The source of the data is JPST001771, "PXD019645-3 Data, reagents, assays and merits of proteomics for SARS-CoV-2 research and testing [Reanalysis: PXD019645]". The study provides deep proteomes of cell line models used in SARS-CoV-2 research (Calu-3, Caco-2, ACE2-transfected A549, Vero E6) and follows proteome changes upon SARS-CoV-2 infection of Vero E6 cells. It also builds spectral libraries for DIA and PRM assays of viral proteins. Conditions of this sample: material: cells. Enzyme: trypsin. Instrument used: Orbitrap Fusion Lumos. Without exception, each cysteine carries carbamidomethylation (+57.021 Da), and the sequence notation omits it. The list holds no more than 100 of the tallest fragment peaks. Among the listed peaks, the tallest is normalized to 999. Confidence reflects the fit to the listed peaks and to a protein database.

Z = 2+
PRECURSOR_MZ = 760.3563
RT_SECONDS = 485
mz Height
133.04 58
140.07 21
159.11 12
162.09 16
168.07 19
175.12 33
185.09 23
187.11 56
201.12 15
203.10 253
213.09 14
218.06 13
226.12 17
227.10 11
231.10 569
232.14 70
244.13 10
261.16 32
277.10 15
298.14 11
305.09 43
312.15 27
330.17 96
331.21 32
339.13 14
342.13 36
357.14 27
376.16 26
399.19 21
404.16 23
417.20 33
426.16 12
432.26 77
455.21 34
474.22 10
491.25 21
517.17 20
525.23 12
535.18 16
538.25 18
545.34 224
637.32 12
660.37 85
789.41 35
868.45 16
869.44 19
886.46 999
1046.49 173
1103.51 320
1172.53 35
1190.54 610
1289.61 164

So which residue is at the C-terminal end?
Arginine, symbol R.

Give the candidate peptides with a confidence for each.
TEVSGCPEDLTVGR
Confidence in the match: 0.99

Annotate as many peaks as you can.
175.12 y1, 232.14 y2, 331.21 y3, 432.26 y4, 545.34 y5, 660.37 y6, 789.41 y7, 886.46 y8, 1046.49 y9, 1103.51 y10, 1190.54 y11, 1289.61 y12, 231.10 b2, 330.17 b3, 417.20 b4, 474.22 b5, 868.45 y8-H2O, 869.44 y8-NH3, 1172.53 y11-H2O, 213.09 b2-H2O, 312.15 b3-H2O, 399.19 b4-H2O, 203.10 a2, 159.11 int VS-CO, 187.11 int VS, 201.12 int TV, 218.06 int GC, 226.12 int VSG-H2O, 227.10 int PE, 244.13 int VSG, 305.09 int SGC, 342.13 int PED, 404.16 int VSGC, 455.21 int PEDL, 133.04 imm. C(cam)

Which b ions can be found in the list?
b2, b3, b4 and b5.